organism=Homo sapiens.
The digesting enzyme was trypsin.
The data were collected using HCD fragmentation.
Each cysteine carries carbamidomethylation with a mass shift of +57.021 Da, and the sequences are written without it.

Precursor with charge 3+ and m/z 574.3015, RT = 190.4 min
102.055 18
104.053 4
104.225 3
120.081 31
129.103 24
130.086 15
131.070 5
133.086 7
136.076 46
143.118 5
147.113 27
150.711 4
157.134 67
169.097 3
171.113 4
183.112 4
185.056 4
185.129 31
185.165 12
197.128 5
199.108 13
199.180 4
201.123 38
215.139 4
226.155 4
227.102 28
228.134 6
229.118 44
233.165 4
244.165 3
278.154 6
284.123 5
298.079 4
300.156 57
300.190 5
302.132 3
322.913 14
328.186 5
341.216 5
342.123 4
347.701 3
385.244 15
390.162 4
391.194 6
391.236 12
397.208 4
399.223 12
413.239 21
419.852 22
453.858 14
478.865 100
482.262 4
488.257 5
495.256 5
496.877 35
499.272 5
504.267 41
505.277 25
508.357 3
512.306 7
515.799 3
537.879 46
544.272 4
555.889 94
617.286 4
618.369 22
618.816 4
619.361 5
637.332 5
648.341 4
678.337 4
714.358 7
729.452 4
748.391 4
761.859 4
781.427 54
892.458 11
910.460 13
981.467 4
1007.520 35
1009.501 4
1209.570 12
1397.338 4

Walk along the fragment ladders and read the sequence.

The precursor appears at m/z 574.3015 with charge 3+; its neutral mass is 1719.883 Da.

y ladder (C-terminus first), start = water + proton (19.018):
y1 147.113: +128.095 = K
y2 278.154: +131.041 = M
y3 391.236: +113.082 = L/I
y4 505.277: +114.041 = N
y5 618.369: +113.092 = L/I
y6 781.427: +163.058 = Y
y7 910.460: +129.033 = E
y8 1007.520: +97.060 = P
y10 1209.570: +202.050 = perhaps D + S (order unknown)
From the last y ion to the whole peptide (MH+): 511.32 = a gap of unknown composition

The b series is read from the N-terminus and starts from a proton (1.007):
b2 185.129: +184.122 = perhaps A + L/I (order unknown)
b3 300.156: +115.027 = D
b4 413.239: +113.083 = L/I
b5 512.306: +99.067 = V
b7 714.358: +202.052 = perhaps D + S (order unknown)

These singly charged ions give only part of the sequence: <gap 184.122>DLV<gap 202.052>PEYLNLMK. L = Leu or Ile.

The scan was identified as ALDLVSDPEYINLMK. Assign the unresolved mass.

Gap 184.122 -> AL (184.121)
Gap 202.052 -> SD (202.059)
The peptide's calculated mass is 1719.875 Da.

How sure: 0.99
Labelled peaks: 102.055 is imm(E), 104.053 is imm(M), 129.103 is y1-H2O, 130.086 is y1-NH3, 136.076 is imm(Y), 147.113 is y1, 157.134 is a2, 185.129 is b2, 199.108 is internal PE-CO, 201.123 is internal LD-CO, 227.102 is internal PE, 228.134 is internal IN, 229.118 is internal LD, 278.154 is y2, 284.123 is internal VSD-H2O, 300.156 is b3, 300.190 is internal LVS, 302.132 is internal VSD, 328.186 is internal DLV, 341.216 is internal INL, 385.244 is a4, 390.162 is internal PEY, 391.194 is internal YIN, 391.236 is y3, 413.239 is b4, 488.257 is y4-NH3, 495.256 is y8-H2O²⁺, 504.267 is y8²⁺, 505.277 is y4, 512.306 is b5, 618.369 is y5, 714.358 is b7, 781.427 is y6, 892.458 is y7-H2O, 910.460 is y7, 1007.520 is y8, 1209.570 is y10